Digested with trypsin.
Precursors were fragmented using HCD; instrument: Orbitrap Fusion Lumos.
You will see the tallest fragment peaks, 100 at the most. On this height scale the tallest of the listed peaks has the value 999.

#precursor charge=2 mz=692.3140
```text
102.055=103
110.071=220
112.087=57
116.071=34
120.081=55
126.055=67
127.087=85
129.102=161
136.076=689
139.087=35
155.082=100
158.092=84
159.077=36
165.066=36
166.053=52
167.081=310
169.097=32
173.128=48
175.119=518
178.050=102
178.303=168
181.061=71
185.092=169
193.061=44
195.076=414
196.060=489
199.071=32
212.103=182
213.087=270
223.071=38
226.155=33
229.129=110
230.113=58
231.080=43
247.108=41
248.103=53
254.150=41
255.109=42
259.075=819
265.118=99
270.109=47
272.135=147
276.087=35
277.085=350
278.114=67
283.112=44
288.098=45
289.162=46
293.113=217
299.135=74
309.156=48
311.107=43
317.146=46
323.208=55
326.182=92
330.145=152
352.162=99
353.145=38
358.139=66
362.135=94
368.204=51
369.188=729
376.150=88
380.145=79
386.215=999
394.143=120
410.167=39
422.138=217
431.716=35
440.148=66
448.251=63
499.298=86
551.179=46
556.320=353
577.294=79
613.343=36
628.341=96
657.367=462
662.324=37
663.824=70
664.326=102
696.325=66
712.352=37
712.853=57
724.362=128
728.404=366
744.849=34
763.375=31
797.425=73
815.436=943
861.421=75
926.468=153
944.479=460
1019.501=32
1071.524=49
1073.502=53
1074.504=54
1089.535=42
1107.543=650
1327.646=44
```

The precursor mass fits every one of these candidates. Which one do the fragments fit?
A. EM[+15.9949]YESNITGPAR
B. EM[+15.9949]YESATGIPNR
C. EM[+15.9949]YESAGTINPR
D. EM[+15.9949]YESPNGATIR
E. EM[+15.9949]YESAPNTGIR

The answer is EM[+15.9949]YESATGIPNR, option B. Ion matches (b and y): 7 for A, 12 for B, 10 for C, 7 for D and 8 for E.

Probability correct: 0.99
Peaks accounted for: {"y3": 386.215, "y8": 815.436, "b2-H2O": 259.075, "y3-NH3": 369.188, "Y immonium": 136.076, "y10": 1107.543, "y1": 175.119, "y6": 657.367, "y9": 944.479, "y7": 728.404, "y5": 556.320, "b2": 277.085, "b2-CH4SO": 213.087, "b3-H2O": 422.138, "internal YE": 293.113, "internal PN": 212.103, "y9-H2O": 926.468, "y2-NH3": 272.135, "a1": 102.055, "internal YE-CO": 265.118, "internal YES-H2O": 362.135, "b3-CH4SO": 376.150, "y4": 499.298, "y1-NH3": 158.092, "internal YES": 380.145, "y8-H2O": 797.425, "b3": 440.148, "internal ATG": 230.113, "R-NH3 immonium": 112.087, "y3-H2O": 368.204, "internal SATG": 317.146, "y2": 289.162, "b4-H2O": 551.179, "internal M[+15.9949]Y-CO": 283.112, "internal M[+15.9949]Y": 311.107, "y10-H2O": 1089.535, "internal SA": 159.077}